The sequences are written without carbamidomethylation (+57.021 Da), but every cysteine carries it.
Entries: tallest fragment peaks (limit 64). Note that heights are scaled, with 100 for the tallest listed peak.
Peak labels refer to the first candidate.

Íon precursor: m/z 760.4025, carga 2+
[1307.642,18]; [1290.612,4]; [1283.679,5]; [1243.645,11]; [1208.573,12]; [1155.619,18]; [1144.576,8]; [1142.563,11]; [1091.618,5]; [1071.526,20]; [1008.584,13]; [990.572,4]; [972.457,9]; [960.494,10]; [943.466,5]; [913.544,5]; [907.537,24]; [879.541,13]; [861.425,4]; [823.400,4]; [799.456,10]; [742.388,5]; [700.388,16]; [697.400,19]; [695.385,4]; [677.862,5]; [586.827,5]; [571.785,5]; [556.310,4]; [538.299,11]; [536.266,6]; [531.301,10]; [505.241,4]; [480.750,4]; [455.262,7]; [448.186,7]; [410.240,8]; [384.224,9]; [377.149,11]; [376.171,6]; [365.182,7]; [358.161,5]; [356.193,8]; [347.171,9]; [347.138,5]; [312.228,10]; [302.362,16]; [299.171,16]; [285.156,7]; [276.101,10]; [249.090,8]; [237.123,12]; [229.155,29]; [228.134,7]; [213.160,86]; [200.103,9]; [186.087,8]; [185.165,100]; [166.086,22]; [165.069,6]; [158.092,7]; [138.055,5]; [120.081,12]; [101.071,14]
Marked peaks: y1 = 166.086 | y2 = 237.123 | y3 = 365.182 | y7 = 823.400 | y10 = 1208.573 | y11 = 1307.642 | b2 = 213.160 | b3 = 312.228 | b6 = 697.400 | b8 = 907.537 | b9 = 1008.584 | b10 = 1155.619 | b11 = 1283.679 | b12 2+ = 677.862 | y3-H2O = 347.171 | y10-CH4SO = 1144.576 | y11-CH4SO = 1243.645 | y11-NH3 = 1290.612 | b9-H2O = 990.572 | b10-CH4SO = 1091.618 | a2 = 185.165 | a8 = 879.541 | internal QA = 200.103 | internal TM(ox) = 249.090 | internal M(ox)Q = 276.101 | internal M(ox)QA = 347.138 | internal TM(ox)Q = 377.149 | internal TM(ox)QA = 448.186 | immonium Q = 101.071 | immonium F = 120.081
Plausible peptides:
  VIVNDRPITM(ox)QAF (confidence 99%)
Formula: C67H110N18O20S; Calculated mass: 1518.7864 Da; Matched intensity: 63%; Cleavages seen: 8 of 12; From protein: Periplasmic chaperone PpiD (JBJ86_07665, A0AAN5PJ34); Species: Legionella pneumophila

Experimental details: Sample origin: Legionella pneumophila. Digestion enzyme: trypsin. Tandem mass spectra were obtained on Q Exactive by means of HCD fragmentation.